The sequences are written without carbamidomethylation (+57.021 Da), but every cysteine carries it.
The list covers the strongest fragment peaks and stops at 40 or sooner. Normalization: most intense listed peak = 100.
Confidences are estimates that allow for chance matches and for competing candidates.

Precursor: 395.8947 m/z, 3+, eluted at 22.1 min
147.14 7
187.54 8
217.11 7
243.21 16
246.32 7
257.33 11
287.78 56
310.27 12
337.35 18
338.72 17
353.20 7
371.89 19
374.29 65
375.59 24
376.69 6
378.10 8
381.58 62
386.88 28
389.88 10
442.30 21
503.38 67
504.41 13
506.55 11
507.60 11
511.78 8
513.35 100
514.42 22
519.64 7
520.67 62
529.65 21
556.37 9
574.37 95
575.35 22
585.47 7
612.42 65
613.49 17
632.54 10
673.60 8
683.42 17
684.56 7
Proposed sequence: [Carbamyl]-ERIAVAEARK (80%)
Measured neutral mass: 1184.662 Da
Peak identities:
- 147.14: y1
- 257.33: b4++
- 287.78: y5++
- 337.35: y6++
- 338.72: y9+++
- 374.29: y3
- 442.30: b3 or b8++
- 503.38: y4
- 504.41: y4 13C
- 513.35: b4
- 514.42: b4 13C
- 520.67: b9++
- 556.37: y5-H2O
- 574.37: y5
- 575.35: y5 13C
- 612.42: b5
- 613.49: b5 13C
- 673.60: y6
- 683.42: b6
- 684.56: b6 13C

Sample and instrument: The sample was sourced from Bacillus subtilis subsp. subtilis str. 168. Sample conditions: strain: 168 trp+; material: cells; extract: Lys-C digest; method: LTQ Orbitrap Elite, CID. Fragmentation = CID. The fragment scans are low resolution (about ±0.5 m/z).